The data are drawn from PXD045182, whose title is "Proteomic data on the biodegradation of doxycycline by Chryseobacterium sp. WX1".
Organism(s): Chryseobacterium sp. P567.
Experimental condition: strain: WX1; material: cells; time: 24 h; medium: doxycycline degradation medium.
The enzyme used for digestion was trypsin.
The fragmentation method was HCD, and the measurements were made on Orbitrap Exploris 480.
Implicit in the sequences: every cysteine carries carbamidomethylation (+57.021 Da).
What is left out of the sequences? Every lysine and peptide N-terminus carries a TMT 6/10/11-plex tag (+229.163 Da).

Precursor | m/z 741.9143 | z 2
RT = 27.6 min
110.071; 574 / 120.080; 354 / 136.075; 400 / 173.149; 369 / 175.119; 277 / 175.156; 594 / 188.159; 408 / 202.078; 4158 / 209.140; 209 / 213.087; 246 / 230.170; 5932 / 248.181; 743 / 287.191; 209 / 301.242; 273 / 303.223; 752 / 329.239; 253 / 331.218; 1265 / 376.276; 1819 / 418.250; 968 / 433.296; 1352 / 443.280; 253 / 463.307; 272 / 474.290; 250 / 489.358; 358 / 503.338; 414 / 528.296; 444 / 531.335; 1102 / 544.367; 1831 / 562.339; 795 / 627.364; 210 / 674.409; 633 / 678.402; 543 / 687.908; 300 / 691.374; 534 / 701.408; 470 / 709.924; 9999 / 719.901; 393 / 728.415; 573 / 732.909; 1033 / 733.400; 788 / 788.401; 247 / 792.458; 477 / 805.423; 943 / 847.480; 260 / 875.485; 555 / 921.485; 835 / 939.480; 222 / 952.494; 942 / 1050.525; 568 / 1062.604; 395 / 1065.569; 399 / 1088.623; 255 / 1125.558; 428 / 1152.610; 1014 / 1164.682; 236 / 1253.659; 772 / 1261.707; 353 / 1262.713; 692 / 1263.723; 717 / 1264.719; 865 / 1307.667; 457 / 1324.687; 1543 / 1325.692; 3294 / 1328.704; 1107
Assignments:
mz,ion
120.080,immonium F
230.170,intact tag
303.223,a1
331.218,b1
376.276,y1
418.250,b2
433.296,y2
503.338,a3
531.335,b3
562.339,y3
678.402,b4
691.374,y4
732.909,prec-18^2
733.400,prec-17^2
788.401,y5-17
805.423,y5
921.485,b6
952.494,y6
1050.525,b7
1065.569,y7
1152.610,y8
Assignment: TSLFNEEGK
Conf.: 99%
PTMs: only the fixed ones
Elemental formula: C60[13C]8H109N13[15N]2O21
Calculated mass: 1481.8132 Da
Error: +0.6 ppm
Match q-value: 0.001
From protein: Large ribosomal subunit protein uL3 (rplC, A0A1Z3W7B3)
Protein positions: 12-20